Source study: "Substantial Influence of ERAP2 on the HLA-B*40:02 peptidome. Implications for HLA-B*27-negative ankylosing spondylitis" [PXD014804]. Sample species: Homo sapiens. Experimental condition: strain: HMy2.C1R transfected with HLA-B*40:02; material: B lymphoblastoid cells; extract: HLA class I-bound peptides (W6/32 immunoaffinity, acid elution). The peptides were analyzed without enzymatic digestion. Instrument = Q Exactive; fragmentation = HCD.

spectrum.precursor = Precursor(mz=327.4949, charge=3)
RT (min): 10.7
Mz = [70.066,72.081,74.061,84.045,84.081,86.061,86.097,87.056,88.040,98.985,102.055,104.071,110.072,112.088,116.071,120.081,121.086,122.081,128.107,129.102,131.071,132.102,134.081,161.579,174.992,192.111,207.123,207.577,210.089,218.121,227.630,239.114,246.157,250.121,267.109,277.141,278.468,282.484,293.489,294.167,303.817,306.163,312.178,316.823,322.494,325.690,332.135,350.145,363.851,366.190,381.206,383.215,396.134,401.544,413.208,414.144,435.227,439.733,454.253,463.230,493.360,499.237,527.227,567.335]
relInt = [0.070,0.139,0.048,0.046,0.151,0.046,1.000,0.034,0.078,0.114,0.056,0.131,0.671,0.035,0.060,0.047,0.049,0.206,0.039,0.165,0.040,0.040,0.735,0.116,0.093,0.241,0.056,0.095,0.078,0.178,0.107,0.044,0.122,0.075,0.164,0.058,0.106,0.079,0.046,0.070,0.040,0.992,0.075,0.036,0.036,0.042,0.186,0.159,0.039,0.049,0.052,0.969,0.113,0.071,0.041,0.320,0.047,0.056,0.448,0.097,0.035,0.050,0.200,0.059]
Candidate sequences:
- HEM[Oxidation]LAHRA, 99%
Theoretical neutral mass: 979.4658 Da
Share of listed intensity explained: 62%
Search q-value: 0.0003
Protein: Influenza virus NS1A-binding protein (IVNS1ABP, Q9Y6Y0)
Residues: 41-48
Stretches of unproven order: H1-E2, R7-A8
Ion assignments:
E-H2O immonium: 84.045
L/I immonium: 86.097
E immonium: 102.055
H immonium: 110.072
R-NH3 immonium: 112.088
y3^2+: 192.111
b3^2+: 207.577
y4^2+: 227.630
a2: 239.114
y2: 246.157
b2: 267.109
int HR: 294.167
prec-CH4SO^3+: 306.163
b3-CH4SO: 350.145
y3-NH3: 366.190
y3: 383.215
b3-H2O: 396.134
y7-H2O^2+: 413.208
b3: 414.144
y4: 454.253
b4-CH4SO: 463.230
a4: 499.237
b4: 527.227
y5: 567.335